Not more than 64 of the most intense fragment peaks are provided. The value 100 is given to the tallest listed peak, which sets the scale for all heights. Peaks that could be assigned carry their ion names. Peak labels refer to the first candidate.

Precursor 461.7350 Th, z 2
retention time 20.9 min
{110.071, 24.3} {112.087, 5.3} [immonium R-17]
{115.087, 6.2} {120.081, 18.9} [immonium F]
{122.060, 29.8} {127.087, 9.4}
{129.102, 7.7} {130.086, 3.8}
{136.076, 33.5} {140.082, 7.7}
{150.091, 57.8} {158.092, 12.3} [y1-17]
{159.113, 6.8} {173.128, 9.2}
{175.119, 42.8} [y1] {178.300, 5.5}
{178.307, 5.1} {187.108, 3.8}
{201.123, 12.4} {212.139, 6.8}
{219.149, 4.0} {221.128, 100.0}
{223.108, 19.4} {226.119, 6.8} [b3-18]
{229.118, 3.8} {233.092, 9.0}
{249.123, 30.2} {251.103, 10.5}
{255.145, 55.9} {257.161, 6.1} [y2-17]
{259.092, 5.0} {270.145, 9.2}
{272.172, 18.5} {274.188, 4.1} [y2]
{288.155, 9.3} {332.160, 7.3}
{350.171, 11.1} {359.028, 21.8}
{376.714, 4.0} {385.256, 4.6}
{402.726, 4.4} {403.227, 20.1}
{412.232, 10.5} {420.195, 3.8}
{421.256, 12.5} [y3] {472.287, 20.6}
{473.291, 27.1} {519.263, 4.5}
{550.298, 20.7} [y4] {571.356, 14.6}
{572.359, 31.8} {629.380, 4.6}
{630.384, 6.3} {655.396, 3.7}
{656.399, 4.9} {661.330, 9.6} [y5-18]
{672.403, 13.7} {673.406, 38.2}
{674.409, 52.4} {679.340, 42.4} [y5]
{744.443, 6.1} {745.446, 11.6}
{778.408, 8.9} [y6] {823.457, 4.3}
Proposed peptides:
1. GSVEEFVR, 99%
Modified residues: none | Chemical formula: C40H63N11O14 | Calculated mass: 921.4556 Da | Matched intensity: 19% | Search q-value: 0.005 | Protein match: Formimidoyltransferase-cyclodeaminase (O3P69_009596, A0AAW0SUM1) | Precursor neutral mass: 921.455 Da

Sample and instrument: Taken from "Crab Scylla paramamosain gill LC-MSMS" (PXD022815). The sample is from Scylla paramamosain. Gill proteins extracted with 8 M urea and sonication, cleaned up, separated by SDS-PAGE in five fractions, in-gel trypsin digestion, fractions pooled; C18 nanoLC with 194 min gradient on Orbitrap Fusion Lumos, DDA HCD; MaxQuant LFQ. The enzyme used for digestion was trypsin. Spectra were acquired by HCD fragmentation; the instrument was Orbitrap Fusion Lumos.